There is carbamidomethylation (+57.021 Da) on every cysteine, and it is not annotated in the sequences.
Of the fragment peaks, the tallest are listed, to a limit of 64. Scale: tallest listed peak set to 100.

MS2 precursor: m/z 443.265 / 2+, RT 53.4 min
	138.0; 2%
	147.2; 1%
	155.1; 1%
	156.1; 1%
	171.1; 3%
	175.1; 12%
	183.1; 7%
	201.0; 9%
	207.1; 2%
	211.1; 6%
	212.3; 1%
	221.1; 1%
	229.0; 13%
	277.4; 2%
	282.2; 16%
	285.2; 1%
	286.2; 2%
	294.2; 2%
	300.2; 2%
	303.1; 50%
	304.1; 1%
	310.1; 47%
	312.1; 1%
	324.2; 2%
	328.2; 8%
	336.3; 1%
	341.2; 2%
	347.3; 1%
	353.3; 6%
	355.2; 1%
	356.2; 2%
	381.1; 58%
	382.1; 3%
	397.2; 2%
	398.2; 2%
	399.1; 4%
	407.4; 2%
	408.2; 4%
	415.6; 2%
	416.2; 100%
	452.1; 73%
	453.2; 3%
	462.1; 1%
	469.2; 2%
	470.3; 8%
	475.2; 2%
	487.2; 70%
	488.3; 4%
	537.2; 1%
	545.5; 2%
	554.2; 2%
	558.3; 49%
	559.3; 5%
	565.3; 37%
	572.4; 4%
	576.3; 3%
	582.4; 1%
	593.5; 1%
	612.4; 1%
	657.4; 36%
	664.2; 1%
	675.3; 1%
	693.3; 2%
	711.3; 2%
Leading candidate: EVVAALQR (99%)
Modified residues: none
Monoisotopic mass: 884.5080 Da
Share of listed intensity explained: 85%
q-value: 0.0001
Neutral mass: 884.515 Da
Stretches of unproven order: E1-V2
Peak identities:
	138.0; 2% "unassigned"
	147.2; 1% "unassigned"
	155.1; 1% "unassigned"
	156.1; 1% "unassigned"
	171.1; 3% "unassigned"
	175.1; 12% "y1"
	183.1; 7% "unassigned"
	201.0; 9% "a2"
	207.1; 2% "unassigned"
	211.1; 6% "b2-H2O"
	212.3; 1% "unassigned"
	221.1; 1% "unassigned"
	229.0; 13% "b2"
	277.4; 2% "unassigned"
	282.2; 16% "unassigned"
	285.2; 1% "unassigned"
	286.2; 2% "unassigned"
	294.2; 2% "unassigned"
	300.2; 2% "a3"
	303.1; 50% "y2"
	304.1; 1% "unassigned"
	310.1; 47% "b3-H2O"
	312.1; 1% "unassigned"
	324.2; 2% "unassigned"
	328.2; 8% "b3"
	336.3; 1% "unassigned"
	341.2; 2% "unassigned"
	347.3; 1% "unassigned"
	353.3; 6% "unassigned"
	355.2; 1% "unassigned"
	356.2; 2% "unassigned"
	381.1; 58% "b4-H2O"
	382.1; 3% "b4-H2O isotope"
	397.2; 2% "unassigned"
	398.2; 2% "y3-H2O"
	399.1; 4% "unassigned"
	407.4; 2% "unassigned"
	408.2; 4% "unassigned"
	415.6; 2% "unassigned"
	416.2; 100% "y3"
	452.1; 73% "b5-H2O"
	453.2; 3% "unassigned"
	462.1; 1% "unassigned"
	469.2; 2% "unassigned"
	470.3; 8% "b5"
	475.2; 2% "unassigned"
	487.2; 70% "y4"
	488.3; 4% "y4 isotope"
	537.2; 1% "unassigned"
	545.5; 2% "unassigned"
	554.2; 2% "unassigned"
	558.3; 49% "y5"
	559.3; 5% "y5 isotope"
	565.3; 37% "b6-H2O"
	572.4; 4% "unassigned"
	576.3; 3% "unassigned"
	582.4; 1% "unassigned"
	593.5; 1% "unassigned"
	612.4; 1% "unassigned"
	657.4; 36% "y6"
	664.2; 1% "unassigned"
	675.3; 1% "unassigned"
	693.3; 2% "unassigned"
	711.3; 2% "b7"

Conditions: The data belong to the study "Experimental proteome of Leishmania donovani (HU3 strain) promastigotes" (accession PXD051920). The sample analysed here came from Leishmania donovani. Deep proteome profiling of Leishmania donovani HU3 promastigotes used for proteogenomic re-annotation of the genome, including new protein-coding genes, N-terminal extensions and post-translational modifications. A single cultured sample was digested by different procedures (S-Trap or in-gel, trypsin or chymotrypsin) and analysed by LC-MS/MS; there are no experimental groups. Mid-log promastigotes lysed in SDS/urea buffer; S-Trap trypsin digestion or short-run SDS-PAGE in-gel digestion with trypsin or chymotrypsin; C18 desalting; nanoLC (180 min gradient, C18) on LTQ-Orbitrap Velos Pro, top-20 DDA with dynamic exclusion. Sample details: strain: HU3; material: promastigote cells; time: mid-logarithmic growth phase; medium: RPMI with 10% fetal bovine serum and hemin. Protein digestion was performed with trypsin. MS instrument: LTQ Orbitrap Velos. Fragment tolerance: 0.5 m/z.